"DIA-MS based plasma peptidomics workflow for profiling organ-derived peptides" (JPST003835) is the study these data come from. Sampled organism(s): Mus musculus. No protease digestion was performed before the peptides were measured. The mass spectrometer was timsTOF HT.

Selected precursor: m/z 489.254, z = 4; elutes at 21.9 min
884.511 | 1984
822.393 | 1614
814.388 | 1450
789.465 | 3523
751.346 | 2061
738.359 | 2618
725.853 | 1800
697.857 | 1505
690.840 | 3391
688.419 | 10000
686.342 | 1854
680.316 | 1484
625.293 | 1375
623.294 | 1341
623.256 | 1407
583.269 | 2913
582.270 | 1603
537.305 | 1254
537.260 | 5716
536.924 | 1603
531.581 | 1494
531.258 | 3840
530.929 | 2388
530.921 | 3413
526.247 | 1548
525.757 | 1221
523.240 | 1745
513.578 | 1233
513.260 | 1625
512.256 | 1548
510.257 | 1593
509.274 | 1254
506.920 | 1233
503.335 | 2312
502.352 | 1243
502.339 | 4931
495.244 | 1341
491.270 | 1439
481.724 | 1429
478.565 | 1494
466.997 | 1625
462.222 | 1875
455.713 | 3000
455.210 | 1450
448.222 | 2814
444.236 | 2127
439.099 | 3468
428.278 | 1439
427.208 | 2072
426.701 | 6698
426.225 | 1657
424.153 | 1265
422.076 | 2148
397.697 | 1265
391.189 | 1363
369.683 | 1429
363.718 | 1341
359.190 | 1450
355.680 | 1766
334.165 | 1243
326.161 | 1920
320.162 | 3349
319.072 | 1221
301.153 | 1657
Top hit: ASAAKGDHGGAGANTWRLLT
Estimated probability: 90%
Modified residues: none
Monoisotopic mass: 1952.9817 Da
Intensity explained: 34%
Bond coverage: 9 of 19
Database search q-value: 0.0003
Neutral mass: 1952.987 Da
Residues whose order the peaks leave open: A1-A4, K5-H8, G12-A13, L18-T20
Labelled peaks: 301.15 -> b(4); 369.68 -> b(8)(2+); 426.23 -> int(TWR-H2O); 426.70 -> b(10)(2+); 444.24 -> int(TWR); 462.22 -> b(11)(2+); 481.72 -> b(12)-H2O(2+); 502.34 -> y(4); 526.25 -> b(13)(2+); 536.92 -> b(17)(3+); 583.27 -> b(14)(2+); 625.29 -> b(15)-NH3(2+); 688.42 -> y(5); 725.85 -> y(14)-H2O(2+); 738.36 -> b(8); 789.47 -> y(6)